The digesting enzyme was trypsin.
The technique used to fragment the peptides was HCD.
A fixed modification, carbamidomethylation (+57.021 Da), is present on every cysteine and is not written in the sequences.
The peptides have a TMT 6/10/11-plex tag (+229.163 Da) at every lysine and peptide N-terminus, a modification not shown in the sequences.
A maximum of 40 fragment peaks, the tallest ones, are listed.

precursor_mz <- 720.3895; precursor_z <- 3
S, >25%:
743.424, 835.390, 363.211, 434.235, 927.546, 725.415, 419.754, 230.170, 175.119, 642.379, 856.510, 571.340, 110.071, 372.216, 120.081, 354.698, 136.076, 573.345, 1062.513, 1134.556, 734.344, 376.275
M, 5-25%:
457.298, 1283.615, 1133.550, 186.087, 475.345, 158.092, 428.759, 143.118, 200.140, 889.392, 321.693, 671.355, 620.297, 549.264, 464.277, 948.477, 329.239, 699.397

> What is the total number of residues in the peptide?
It has 19 residues.

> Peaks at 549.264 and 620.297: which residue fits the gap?
The interval measures 71.033 and matches alanine (A), residue mass 71.037.

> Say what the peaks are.
b5 = 743.424, y8 = 835.390, y4 = 434.235, b7 = 927.546, b5-H2O = 725.415, intact tag = 230.170, y1 = 175.119, b4 = 642.379, b6 = 856.510, b3 = 571.340, y10 = 1062.513, y11 M+1 = 1134.556, y7 = 734.344, b2 = 457.298, y11 = 1133.550, internal NA = 186.087, y1-NH3 = 158.092, y6 = 620.297, y5 = 549.264, y9 = 948.477, b1 = 329.239

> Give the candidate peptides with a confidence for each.
1) VQNATLAVANITNADSATR	0.99